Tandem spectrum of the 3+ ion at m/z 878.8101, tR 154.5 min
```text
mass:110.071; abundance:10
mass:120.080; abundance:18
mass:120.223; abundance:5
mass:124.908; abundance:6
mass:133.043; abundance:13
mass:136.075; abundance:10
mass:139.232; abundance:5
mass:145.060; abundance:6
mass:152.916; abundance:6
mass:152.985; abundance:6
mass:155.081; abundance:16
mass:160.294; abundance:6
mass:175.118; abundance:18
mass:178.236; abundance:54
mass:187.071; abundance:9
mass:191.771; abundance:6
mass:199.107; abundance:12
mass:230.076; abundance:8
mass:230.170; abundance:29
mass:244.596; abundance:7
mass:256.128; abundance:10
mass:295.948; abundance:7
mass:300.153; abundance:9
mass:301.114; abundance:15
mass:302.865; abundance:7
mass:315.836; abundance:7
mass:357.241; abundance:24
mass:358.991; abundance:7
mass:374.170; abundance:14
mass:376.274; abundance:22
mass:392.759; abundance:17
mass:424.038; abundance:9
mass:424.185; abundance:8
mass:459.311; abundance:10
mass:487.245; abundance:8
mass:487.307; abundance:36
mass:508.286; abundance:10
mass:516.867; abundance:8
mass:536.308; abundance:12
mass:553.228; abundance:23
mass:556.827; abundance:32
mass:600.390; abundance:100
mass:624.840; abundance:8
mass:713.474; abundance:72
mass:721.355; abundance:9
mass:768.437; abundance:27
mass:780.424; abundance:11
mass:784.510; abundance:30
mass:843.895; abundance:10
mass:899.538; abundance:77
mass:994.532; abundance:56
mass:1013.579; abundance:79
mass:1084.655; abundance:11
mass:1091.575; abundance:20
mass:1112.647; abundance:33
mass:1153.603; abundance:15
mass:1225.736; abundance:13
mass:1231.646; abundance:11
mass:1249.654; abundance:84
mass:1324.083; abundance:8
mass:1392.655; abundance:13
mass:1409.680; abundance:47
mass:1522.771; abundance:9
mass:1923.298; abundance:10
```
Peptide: (tmt)-GTVLLADNVIC(cam)PGTPEFLAYVR [0.99]
Mods: a TMT 6/10/11-plex tag on the N-terminus and carbamidomethylation on C11; Theoretical neutral mass: 2633.4090 Da; Explained intensity: 70%; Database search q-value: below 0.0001; Protein match: Catechol O-methyltransferase (COMT, A0ABI7ZH93); Location: 210-231; Species: Felis catus; Observed mass: 2633.408 Da
Marked peaks: 120.080 Imm-F; 133.043 Imm-C(cam); 136.075 Imm-Y; 155.081 int PG; 175.118 y_1; 187.071 int AD; 199.107 int TP; 230.076 int DN; 230.170 tag ion; 256.128 int PGT; 300.153 int LAD; 301.114 int ADN; 374.170 int PEF; 459.311 a_3; 487.307 b_3; 508.286 y_4; 600.390 b_4; 713.474 b_5; 721.355 int PEFLAY; 768.437 y_6; 784.510 b_6; 899.538 b_7; 994.532 y_8; 1013.579 b_8; 1084.655 a_9; 1112.647 b_9; 1225.736 b_10; 1231.646 y_11-H2O; 1249.654 y_11; 1392.655 y_12-NH3; 1409.680 y_12; 1522.771 y_13

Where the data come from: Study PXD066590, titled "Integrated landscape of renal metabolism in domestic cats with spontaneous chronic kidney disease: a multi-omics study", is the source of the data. The sample was prepared from Felis catus. Sample details: material: kidney cortex. The digestion used trypsin. Note that the instrument was Orbitrap Fusion Lumos.